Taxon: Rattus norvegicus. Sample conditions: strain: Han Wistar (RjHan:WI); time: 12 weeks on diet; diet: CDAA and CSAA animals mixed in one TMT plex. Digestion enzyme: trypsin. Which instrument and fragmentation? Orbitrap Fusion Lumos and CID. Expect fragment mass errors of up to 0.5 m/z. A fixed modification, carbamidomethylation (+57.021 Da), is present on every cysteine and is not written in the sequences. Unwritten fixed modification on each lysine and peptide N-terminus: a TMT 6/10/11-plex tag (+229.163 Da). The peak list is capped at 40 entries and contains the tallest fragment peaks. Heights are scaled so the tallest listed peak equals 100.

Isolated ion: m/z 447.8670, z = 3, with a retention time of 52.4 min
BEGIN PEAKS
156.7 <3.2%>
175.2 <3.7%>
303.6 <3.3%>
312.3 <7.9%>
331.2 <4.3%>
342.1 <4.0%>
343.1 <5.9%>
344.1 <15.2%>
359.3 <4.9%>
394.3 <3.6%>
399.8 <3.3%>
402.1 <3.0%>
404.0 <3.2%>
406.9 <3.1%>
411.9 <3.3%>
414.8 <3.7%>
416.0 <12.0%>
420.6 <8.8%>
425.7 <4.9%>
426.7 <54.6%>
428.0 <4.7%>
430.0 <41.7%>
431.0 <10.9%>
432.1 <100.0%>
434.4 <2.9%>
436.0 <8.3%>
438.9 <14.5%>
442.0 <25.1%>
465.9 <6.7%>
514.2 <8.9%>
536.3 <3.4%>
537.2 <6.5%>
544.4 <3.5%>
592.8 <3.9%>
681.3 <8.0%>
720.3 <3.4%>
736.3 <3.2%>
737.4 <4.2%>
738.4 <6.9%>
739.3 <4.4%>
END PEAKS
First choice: CFSGM(ox)SDHR (0.65)
Ion assignments:
BEGIN PEAKS
156.7 <3.2%> unassigned
175.2 <3.7%> y1
303.6 <3.3%> unassigned
312.3 <7.9%> unassigned
331.2 <4.3%> y5(2+)
342.1 <4.0%> unassigned
343.1 <5.9%> unassigned
344.1 <15.2%> unassigned
359.3 <4.9%> unassigned
394.3 <3.6%> unassigned
399.8 <3.3%> unassigned
402.1 <3.0%> unassigned
404.0 <3.2%> unassigned
406.9 <3.1%> unassigned
411.9 <3.3%> unassigned
414.8 <3.7%> b5(2+)
416.0 <12.0%> unassigned
420.6 <8.8%> unassigned
425.7 <4.9%> unassigned
426.7 <54.6%> unassigned
428.0 <4.7%> unassigned
430.0 <41.7%> unassigned
431.0 <10.9%> unassigned
432.1 <100.0%> unassigned
434.4 <2.9%> unassigned
436.0 <8.3%> unassigned
438.9 <14.5%> unassigned
442.0 <25.1%> p-H2O(3+)
465.9 <6.7%> unassigned
514.2 <8.9%> y4
536.3 <3.4%> unassigned
537.2 <6.5%> b2
544.4 <3.5%> unassigned
592.8 <3.9%> unassigned
681.3 <8.0%> b4
720.3 <3.4%> unassigned
736.3 <3.2%> unassigned
737.4 <4.2%> unassigned
738.4 <6.9%> unassigned
739.3 <4.4%> unassigned
END PEAKS